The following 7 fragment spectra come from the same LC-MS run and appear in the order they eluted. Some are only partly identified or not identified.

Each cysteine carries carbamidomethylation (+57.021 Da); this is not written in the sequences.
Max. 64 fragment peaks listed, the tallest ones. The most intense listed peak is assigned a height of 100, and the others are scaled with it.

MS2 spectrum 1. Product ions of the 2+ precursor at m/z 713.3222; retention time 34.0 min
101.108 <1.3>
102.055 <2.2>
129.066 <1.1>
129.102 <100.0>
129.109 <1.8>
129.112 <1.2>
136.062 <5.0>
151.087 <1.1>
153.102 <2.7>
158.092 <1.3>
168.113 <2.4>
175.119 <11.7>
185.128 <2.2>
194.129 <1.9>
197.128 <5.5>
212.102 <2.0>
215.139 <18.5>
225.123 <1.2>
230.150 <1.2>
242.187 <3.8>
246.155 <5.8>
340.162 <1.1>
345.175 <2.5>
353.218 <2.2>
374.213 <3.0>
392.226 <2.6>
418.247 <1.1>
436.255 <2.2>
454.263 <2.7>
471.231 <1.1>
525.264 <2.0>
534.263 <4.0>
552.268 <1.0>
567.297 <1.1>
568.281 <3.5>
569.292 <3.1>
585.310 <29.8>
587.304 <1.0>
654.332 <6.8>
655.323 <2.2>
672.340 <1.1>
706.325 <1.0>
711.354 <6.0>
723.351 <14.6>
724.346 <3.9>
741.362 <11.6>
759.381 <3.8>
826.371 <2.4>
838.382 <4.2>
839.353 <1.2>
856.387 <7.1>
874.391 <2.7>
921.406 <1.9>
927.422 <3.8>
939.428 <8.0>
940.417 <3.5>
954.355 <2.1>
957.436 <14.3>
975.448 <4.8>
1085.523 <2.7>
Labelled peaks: 175.119 y1, 246.155 y2, 374.213 y3, 585.310 y5, 839.353 y7, 954.355 y8, 587.304 b5, 158.092 y1-NH3, 471.231 y4-NH3, 568.281 y5-NH3, 654.332 y6-H3PO4, 741.362 y7-H3PO4, 856.387 y8-H3PO4, 957.436 y9-H3PO4, 1085.523 y10-H3PO4, 225.123 b2-H2O, 353.218 b3-H2O, 454.263 b4-H2O, 569.292 b5-H2O, 102.055 a1, 215.139 a2, 340.162 internal PNQ, 345.175 internal KTD, 101.108 imm(K), 129.112 imm(R)
Possible identities:
1. ELKTDSS(+79.97)PNQAR 0.60
2. ELKTDS(+79.97)SPNQAR 0.40
Too few site-determining ions to place the modification firmly.
Measured neutral mass: 1424.630 Da

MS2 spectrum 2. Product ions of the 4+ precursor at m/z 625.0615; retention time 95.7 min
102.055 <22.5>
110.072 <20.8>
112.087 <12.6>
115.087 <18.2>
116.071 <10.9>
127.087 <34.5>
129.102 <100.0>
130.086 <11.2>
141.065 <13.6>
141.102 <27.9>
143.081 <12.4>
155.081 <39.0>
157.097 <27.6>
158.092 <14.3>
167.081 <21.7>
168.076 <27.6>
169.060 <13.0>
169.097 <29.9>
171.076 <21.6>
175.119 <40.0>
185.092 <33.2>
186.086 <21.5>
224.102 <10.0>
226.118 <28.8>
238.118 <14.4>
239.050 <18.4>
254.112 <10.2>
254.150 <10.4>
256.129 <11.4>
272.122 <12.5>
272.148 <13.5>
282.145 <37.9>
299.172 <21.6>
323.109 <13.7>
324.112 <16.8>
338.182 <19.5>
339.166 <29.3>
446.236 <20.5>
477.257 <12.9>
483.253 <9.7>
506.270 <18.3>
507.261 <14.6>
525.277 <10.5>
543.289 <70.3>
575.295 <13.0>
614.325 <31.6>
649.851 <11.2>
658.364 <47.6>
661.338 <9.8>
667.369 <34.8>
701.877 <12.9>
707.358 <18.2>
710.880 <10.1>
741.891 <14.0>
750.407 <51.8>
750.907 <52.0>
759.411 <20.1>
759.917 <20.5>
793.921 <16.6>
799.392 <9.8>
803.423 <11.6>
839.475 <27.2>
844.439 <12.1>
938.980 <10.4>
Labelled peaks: 175.119 y1, 446.236 y4, 543.289 y5, 272.148 y5^2, 614.325 y6, 839.475 y8, 707.358 y13^2, 799.392 y15^2, 186.086 b2, 299.172 b3, 525.277 y5-H2O, 658.364 y13-H3PO4^2, 701.877 y14-H3PO4^2, 750.407 y15-H3PO4^2, 793.921 y16-H3PO4^2, 844.439 y17-H3PO4^2, 168.076 b2-H2O, 169.060 b2-NH3, 282.145 b3-NH3, 338.182 b4-H2O, 339.166 b4-NH3, 506.270 b6-H2O, 507.261 b6-NH3, 158.092 a2, 127.087 internal GP-CO, 141.102 internal PA-CO, 155.081 internal GP, 157.097 internal SP-CO, 167.081 internal SP-H2O, 169.097 internal PA, 185.092 internal SP, 226.118 internal GPA, 238.118 internal PAS-H2O, 254.112 internal SPS-H2O, 256.129 internal PAS, 272.122 internal SPS, 112.087 imm(R-NH3), 750.907 y15-H3PO4^2 iso1
Possible identities:
1. QGLGPASTTSPSPGPRS(+79.97)PKAPPSSR 0.80
2. QGLGPASTTSPS(+79.97)PGPRSPKAPPSSR 0.15
Too few site-determining ions to place the modification firmly.
Measured neutral mass: 2496.217 Da

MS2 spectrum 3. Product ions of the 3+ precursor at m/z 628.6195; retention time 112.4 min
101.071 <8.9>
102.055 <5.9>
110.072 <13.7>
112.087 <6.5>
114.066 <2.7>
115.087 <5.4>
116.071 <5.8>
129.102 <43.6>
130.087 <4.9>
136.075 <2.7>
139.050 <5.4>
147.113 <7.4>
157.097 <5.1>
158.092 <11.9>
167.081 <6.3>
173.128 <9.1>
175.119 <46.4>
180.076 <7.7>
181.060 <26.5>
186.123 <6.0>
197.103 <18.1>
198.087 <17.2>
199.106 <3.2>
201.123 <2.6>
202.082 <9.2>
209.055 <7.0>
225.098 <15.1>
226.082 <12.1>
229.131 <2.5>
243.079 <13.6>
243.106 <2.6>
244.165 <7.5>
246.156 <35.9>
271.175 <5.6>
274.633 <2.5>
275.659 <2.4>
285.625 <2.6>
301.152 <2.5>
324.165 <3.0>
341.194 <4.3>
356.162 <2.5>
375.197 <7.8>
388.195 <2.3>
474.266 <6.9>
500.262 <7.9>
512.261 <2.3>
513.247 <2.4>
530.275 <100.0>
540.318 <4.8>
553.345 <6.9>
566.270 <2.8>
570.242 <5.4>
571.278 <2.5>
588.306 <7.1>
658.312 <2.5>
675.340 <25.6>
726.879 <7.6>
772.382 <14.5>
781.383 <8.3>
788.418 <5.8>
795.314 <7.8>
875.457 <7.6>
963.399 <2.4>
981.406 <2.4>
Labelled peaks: 175.119 y1, 246.156 y2, 375.197 y3, 474.266 y4, 588.306 y5, 675.340 y6, 788.418 y7, 875.457 y8, 243.106 b2, 158.092 y1-NH3, 229.131 y2-NH3, 571.278 y5-NH3, 658.312 y6-NH3, 772.382 y14-H3PO4^2, 225.098 b2-H2O, 226.082 b2-NH3, 566.270 b5-NH3, 101.071 a1, 301.152 internal SNV, 341.194 internal PSR, 102.055 imm(E), 112.087 imm(R-NH3)
Possible identities:
1. QNPSRCS(+79.97)VSLSNVEAR 0.80
2. QNPS(+79.97)RCSVSLSNVEAR 0.10
3. QNPSRCSVS(+79.97)LSNVEAR 0.05
Too few site-determining ions to place the modification firmly.
Measured neutral mass: 1882.837 Da

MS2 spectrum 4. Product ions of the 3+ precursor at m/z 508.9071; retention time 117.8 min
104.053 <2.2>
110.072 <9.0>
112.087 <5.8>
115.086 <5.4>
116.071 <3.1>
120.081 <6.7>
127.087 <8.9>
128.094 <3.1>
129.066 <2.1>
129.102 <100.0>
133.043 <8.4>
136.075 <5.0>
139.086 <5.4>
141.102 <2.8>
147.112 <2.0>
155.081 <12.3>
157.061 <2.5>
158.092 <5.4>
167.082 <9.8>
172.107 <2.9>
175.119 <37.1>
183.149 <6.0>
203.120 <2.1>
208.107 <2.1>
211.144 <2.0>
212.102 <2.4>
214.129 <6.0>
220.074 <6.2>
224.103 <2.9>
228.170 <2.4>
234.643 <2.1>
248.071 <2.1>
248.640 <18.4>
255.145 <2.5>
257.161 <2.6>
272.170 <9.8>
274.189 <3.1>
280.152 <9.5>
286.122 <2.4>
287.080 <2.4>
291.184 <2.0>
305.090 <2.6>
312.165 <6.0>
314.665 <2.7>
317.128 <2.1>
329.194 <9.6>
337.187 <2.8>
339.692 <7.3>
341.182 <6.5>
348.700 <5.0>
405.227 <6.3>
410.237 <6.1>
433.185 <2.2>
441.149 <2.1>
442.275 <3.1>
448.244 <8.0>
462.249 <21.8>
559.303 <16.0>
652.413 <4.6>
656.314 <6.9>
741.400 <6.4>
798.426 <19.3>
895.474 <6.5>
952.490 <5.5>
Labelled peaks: 175.119 y1, 274.189 y2, 405.227 y3, 203.120 y3^2, 462.249 y4, 559.303 y5, 280.152 y5^2, 433.185 y12^3, 228.170 b2, 158.092 y1-NH3, 257.161 y2-NH3, 314.665 y6-H3PO4^2, 741.400 y7-H3PO4, 798.426 y8-H3PO4, 895.474 y9-H3PO4, 448.244 y9-H3PO4^2, 952.490 y10-H3PO4, 211.144 b2-NH3, 212.102 internal GPG, 286.122 internal PGM, 287.080 internal CSG-H2O, 305.090 internal CSG, 104.053 imm(M), 112.087 imm(R-NH3), 133.043 imm(C(cam))
Possible identities:
1. VKCSGPGLS(+79.97)PGMVR 0.99
Matched intensity: 38%
Measured neutral mass: 1523.699 Da

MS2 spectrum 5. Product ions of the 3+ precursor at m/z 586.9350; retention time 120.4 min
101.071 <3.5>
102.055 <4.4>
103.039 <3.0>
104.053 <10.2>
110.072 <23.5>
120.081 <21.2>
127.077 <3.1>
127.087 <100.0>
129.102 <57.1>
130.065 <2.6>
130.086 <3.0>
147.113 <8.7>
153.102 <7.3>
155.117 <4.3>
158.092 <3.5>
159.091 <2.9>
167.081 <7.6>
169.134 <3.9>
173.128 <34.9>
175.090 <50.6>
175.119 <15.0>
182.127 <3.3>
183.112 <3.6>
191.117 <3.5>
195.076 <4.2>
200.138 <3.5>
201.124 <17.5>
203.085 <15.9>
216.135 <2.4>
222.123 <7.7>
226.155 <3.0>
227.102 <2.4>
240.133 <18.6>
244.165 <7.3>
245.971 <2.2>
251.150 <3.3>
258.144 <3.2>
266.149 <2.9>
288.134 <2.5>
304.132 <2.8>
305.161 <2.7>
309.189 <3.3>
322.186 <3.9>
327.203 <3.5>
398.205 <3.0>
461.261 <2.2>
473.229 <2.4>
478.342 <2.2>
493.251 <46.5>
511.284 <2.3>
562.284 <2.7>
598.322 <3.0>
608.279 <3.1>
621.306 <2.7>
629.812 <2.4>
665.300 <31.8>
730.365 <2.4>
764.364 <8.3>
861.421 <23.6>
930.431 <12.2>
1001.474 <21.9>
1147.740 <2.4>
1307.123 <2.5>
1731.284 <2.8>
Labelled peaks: 175.119 y1, 322.186 y2, 493.251 y4, 608.279 y5, 665.300 y6, 764.364 y7, 861.421 y8, 203.085 b2, 304.132 b3, 158.092 y1-NH3, 305.161 y2-NH3, 1001.474 y10-H3PO4, 629.812 y12-H3PO4^2, 175.090 a2, 173.128 internal TV-CO, 183.112 internal TV-H2O, 200.138 internal KA, 201.124 internal TV, 240.133 internal EK-H2O, 258.144 internal EK, 102.055 imm(E), 104.053 imm(M), 120.081 imm(F)
Possible identities:
1. AMTVEKAS(+79.97)PVGDGNFR 0.99
Matched intensity: 52%
Measured neutral mass: 1757.783 Da

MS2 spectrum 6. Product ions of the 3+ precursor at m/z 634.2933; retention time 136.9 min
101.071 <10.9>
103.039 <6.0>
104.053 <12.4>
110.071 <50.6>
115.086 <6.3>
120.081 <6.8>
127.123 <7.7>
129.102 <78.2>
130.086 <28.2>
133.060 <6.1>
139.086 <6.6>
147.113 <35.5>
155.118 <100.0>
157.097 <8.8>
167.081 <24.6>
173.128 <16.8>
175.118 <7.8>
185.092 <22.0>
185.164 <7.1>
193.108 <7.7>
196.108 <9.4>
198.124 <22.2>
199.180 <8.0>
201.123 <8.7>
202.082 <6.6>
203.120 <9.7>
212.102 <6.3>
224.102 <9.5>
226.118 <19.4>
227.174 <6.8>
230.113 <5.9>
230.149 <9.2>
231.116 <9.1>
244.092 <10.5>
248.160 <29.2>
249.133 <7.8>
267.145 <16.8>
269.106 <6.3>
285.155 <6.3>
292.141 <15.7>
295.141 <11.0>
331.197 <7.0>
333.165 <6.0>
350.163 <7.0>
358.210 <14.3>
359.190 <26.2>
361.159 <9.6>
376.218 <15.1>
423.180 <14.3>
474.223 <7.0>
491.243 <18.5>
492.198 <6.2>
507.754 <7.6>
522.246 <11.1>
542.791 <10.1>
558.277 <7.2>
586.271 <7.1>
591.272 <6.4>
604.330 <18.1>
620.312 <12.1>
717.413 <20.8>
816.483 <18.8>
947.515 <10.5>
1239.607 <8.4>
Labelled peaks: 147.113 y1, 248.160 y2, 376.218 y3, 491.243 y4, 604.330 y5, 717.413 y6, 816.483 y7, 947.515 y8, 542.791 y9^2, 201.123 b2, 129.102 y1-H2O, 130.086 y1-NH3, 230.149 y2-H2O, 358.210 y3-H2O, 359.190 y3-NH3, 474.223 y4-NH3, 173.128 a2, 292.141 internal PGH, 423.180 internal PGHM, 522.246 internal PGHMV, 101.071 imm(Q), 104.053 imm(M), 110.071 imm(H)
Possible identities:
1. ISS(+79.97)KS(+79.97)PGHMVILDQTK 0.90
2. IS(+79.97)SKS(+79.97)PGHMVILDQTK 0.05
Too few site-determining ions to place the modification firmly.
Matched intensity: 50%
Measured neutral mass: 1899.858 Da

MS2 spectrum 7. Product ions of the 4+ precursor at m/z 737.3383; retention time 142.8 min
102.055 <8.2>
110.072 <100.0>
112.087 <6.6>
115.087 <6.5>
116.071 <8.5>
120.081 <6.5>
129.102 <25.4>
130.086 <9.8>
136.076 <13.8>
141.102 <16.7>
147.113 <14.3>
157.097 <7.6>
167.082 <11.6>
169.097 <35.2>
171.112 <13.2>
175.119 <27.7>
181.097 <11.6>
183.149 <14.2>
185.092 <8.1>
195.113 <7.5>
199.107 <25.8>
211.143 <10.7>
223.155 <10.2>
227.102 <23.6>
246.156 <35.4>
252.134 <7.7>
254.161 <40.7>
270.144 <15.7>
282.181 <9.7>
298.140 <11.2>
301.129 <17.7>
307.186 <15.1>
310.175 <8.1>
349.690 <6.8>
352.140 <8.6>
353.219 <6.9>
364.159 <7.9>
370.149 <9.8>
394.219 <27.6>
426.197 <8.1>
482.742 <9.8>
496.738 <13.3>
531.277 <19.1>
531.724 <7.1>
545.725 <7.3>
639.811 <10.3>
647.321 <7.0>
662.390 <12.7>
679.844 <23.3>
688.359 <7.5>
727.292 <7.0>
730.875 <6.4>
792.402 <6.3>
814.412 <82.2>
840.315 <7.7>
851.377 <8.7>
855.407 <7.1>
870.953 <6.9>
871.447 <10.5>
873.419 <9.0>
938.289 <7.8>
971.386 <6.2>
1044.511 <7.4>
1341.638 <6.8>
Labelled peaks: 175.119 y1, 246.156 y2, 531.277 y9^2, 679.844 y12^2, 814.412 y15^2, 870.953 y16^2, 254.161 b2, 1044.511 y9-NH3, 307.186 b3-H2O, 394.219 b4-H3PO4, 141.102 internal PA-CO, 157.097 internal PS-CO, 167.082 internal PS-H2O, 169.097 internal PA, 171.112 internal TP-CO, 181.097 internal TP-H2O, 183.149 internal LP-CO, 185.092 internal PS, 199.107 internal TP, 211.143 internal LP, 227.102 internal PE, 252.134 internal PAT-H2O, 270.144 internal PAT, 282.181 internal LPA, 298.140 internal PAE, 364.159 internal PEH, 102.055 imm(E), 110.072 imm(H), 112.087 imm(R-NH3), 120.081 imm(F), 871.447 y16^2 iso1
Possible identities:
1. RPAS(+79.97)PSS(+79.97)PEHLPATPAESPAQRFEAR 0.70
2. RPAS(+79.97)PS(+79.97)SPEHLPATPAESPAQRFEAR 0.15
3. RPASPS(+79.97)S(+79.97)PEHLPATPAESPAQRFEAR 0.05
Too few site-determining ions to place the modification firmly.
Measured neutral mass: 2945.324 Da

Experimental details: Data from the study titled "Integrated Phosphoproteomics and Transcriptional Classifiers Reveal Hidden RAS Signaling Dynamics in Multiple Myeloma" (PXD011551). Sample: Homo sapiens. Sample conditions: health: multiple myeloma; strain: MM.1S; extract: phosphopeptide enrichment (Fe3+-IMAC). Digestion enzyme: trypsin. Which instrument and fragmentation? Q Exactive Plus and HCD.